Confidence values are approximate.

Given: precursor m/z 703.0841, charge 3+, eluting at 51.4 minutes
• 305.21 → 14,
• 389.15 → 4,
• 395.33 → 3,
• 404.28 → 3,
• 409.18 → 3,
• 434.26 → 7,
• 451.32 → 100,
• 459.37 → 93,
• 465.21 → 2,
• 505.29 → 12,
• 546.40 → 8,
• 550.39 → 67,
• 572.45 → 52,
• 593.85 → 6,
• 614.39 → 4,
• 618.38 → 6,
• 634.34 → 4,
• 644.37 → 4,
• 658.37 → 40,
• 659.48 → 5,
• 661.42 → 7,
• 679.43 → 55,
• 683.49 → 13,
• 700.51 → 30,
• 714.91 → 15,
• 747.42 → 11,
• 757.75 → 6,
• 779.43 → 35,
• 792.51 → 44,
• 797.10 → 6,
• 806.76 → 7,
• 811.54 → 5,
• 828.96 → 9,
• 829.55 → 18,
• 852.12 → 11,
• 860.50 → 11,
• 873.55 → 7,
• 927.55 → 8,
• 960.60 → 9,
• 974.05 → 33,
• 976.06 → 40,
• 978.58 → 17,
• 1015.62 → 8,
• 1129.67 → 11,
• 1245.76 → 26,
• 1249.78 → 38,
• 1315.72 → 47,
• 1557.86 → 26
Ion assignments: {"y1": 451.32, "y2": 550.39, "y3": 679.43, "b10": 1315.72, "y4": 792.51, "b10++": 658.37, "b12++": 779.43, "b12": 1557.86, "y6": 978.58, "b11++": 714.91, "tag ion": 305.21, "b8": 1129.67, "b13++": 828.96, "b7": 1015.62, "b6-NH3": 927.55, "y3-H2O": 661.42, "b5": 873.55, "b9++": 593.85, "b3-NH3": 614.39, "b1": 404.28}
Assignment: (+304.21)-VRALEAANGELEVK(+304.21)
Chance of being right: 99%
Mods: a TMTpro tag on the N-terminus and a TMTpro tag on K14 | Elemental formula: C80[13C]14H161N21[15N]4O28 | Calculated mass: 2106.2294 Da | Mass error: +0.5 ppm | Intensity explained: 53% | Bonds covered: 9 of 13 | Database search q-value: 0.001 | Source protein: Keratin, type I cytoskeletal 19 (KRT19, P08727) | Neutral mass: 2106.230 Da | Order taken from the database: R2-E5

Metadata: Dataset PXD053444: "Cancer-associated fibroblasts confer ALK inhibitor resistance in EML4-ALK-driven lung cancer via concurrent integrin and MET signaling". The sample analysed here came from Homo sapiens. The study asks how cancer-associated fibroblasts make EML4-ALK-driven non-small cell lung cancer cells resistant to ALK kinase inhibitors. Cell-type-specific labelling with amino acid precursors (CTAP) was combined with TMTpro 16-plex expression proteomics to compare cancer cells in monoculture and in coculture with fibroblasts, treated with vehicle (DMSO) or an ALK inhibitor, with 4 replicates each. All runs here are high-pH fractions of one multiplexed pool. Recorded for this sample: run type: fraction series; extract: whole proteome (no phospho-enrichment); tmt channels: vehicle (DMSO) or ALK inhibitor (AL1), monoculture or coculture with fibroblasts, 4 replicates each; fraction: 14. The digesting enzyme was trypsin. The instrument was Q Exactive.